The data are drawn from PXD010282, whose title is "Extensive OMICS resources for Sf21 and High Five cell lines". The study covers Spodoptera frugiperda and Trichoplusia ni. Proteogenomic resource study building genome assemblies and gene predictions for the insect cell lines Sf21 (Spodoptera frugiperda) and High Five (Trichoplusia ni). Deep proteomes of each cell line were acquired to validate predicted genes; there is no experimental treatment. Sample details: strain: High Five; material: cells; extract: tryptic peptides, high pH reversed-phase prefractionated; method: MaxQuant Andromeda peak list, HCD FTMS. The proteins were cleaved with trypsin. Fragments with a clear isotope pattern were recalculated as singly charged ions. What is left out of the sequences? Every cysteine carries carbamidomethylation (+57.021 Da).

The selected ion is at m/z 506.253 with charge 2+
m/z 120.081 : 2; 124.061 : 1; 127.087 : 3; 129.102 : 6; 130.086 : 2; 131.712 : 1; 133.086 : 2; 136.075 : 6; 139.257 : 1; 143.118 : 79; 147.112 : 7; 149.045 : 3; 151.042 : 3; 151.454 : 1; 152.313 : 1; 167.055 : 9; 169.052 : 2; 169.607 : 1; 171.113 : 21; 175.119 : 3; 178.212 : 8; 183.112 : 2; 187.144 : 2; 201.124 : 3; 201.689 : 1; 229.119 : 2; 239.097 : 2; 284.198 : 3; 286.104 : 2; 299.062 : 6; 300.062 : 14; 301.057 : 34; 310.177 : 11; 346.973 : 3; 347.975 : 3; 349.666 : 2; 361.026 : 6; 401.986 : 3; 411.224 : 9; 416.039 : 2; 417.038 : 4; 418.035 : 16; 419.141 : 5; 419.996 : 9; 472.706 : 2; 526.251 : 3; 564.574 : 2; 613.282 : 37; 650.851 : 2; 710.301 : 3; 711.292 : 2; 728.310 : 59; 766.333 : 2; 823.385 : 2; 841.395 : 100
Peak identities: 841.395 is y7 | 143.118 is a2 | 728.310 is y6 | 613.282 is y5 | 171.113 is b2 | 310.177 is y2 | 411.224 is y3 | 147.112 is y1 | 136.075 is Y immonium | 129.102 is y1-H2O | 419.141 is int. DSDT | 201.124 is int. LD-CO | 526.251 is y4 | 710.301 is y6-H2O | 284.198 is b3 | 229.119 is int. LD | 823.385 is y7-H2O | 130.086 is y1-NH3
Top hit: GILDSDTYK
Reliability: 99%
Modifications: none
Chemical formula: C44H70N10O17
Theoretical neutral mass: 1010.4920 Da
Bond coverage: 7 of 8
Source protein: Uncharacterized protein LOC113494126 isoform X1 (LOC113494126, A0A7E5VIJ3)